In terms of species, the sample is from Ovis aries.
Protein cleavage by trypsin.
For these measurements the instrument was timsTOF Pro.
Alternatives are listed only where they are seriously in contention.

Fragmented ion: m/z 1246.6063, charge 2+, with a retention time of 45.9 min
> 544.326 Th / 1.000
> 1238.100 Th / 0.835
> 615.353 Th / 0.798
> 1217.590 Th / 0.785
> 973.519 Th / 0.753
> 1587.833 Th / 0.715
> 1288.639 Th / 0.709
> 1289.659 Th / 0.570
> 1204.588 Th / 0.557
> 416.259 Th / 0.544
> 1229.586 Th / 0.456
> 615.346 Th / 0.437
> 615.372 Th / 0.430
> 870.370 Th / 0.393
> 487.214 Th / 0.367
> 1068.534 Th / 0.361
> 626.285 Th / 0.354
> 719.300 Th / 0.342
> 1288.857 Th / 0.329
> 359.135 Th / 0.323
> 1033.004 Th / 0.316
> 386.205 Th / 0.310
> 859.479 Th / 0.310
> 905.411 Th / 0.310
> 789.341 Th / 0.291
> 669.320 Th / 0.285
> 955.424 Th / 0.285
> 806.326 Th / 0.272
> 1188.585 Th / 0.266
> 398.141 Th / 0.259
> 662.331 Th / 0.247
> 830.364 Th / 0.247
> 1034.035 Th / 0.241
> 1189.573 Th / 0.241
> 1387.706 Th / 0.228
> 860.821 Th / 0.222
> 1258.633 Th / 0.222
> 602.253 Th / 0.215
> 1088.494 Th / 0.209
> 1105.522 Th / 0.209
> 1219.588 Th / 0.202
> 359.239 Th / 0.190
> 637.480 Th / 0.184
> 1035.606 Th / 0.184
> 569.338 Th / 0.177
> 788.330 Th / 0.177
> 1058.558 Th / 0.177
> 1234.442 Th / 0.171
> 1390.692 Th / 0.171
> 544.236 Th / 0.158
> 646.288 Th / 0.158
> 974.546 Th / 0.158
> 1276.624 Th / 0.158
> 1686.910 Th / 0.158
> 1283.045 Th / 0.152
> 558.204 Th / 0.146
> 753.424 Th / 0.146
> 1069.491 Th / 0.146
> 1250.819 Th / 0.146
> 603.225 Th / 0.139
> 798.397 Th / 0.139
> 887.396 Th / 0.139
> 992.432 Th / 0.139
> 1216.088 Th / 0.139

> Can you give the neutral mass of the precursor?
First m/z − 1.00728, then × 2: 2491.198 Da.

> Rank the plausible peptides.
VSN(deam)GAGTMSVSLVADENPFAQGALR - highly likely

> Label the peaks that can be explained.
m/z 359.239: y3+
m/z 416.259: y4+
m/z 544.326: y5+
m/z 615.353: y6+
m/z 859.479: y8+
m/z 973.519: y9+
m/z 1217.590: y11+
m/z 1288.639: y12+
m/z 1387.706: y13+
m/z 1587.833: y15+
m/z 1686.910: y16+
m/z 487.214: b6+
m/z 719.300: b8+
m/z 806.326: b9+
m/z 905.411: b10+
m/z 992.432: b11+
m/z 1105.522: b12+
m/z 1204.588: b13+
m/z 788.330: b9-H2O+
m/z 887.396: b10-H2O+
m/z 1088.494: b12-NH3+
m/z 1238.100: parent-NH3++

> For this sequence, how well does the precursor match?
That is an error of -1.3 ppm, since the calculated m/z is 1246.6079.

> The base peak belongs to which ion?
The annotation at m/z 544.326 is y5+, which stands for the last 5 residues (QGALR), charge 1+.

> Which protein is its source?
Gelsolin (GSN, Q3SX14, Bos taurus), residues 252 to 276 (not unique: other genes encoding it, 2).